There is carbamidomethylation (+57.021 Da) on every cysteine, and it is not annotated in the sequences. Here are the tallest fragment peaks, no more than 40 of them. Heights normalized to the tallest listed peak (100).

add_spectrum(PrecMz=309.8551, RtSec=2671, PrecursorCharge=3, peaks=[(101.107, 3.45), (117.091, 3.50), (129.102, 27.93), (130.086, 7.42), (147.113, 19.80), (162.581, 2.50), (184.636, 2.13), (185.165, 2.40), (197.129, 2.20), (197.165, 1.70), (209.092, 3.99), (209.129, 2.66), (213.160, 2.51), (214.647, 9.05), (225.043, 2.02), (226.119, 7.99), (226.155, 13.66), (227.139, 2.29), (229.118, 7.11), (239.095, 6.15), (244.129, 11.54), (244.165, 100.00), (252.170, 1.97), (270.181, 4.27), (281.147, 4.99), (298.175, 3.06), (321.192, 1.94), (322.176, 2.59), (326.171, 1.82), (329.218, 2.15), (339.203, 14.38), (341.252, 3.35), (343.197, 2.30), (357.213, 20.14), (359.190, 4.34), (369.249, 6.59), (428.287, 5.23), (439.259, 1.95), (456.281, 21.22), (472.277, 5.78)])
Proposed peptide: DKLVLDPK
Chance of being right: 99%
Formula: C42H74N10O13 | Theoretical neutral mass: 926.5437 Da | Share of listed intensity explained: 82% | Source protein: Osteopontin (Spp1, P10923) | Residues: 263-270
Fragment annotation:
imm K	101.107
y1-18	129.102
y1-17	130.086
y1	147.113
internal-LV-28	185.165
internal-LV	213.160
b2-18	226.119
y2-18	226.155
y2-17	227.139
internal-LD	229.118
b2	244.129
y2	244.165
internal-LDP	326.171
a3	329.218
b3-18	339.203
internal-KLV	341.252
b3	357.213
y3	359.190
a4	428.287
b4-17	439.259
b4	456.281
y4	472.277

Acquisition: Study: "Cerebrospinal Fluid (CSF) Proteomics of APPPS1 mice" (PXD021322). The material is from Mus musculus. Sample details: material: cerebrospinal fluid; time: adult. Digestion protease: trypsin. The instrument in this experiment was Q Exactive; ions were fragmented by HCD.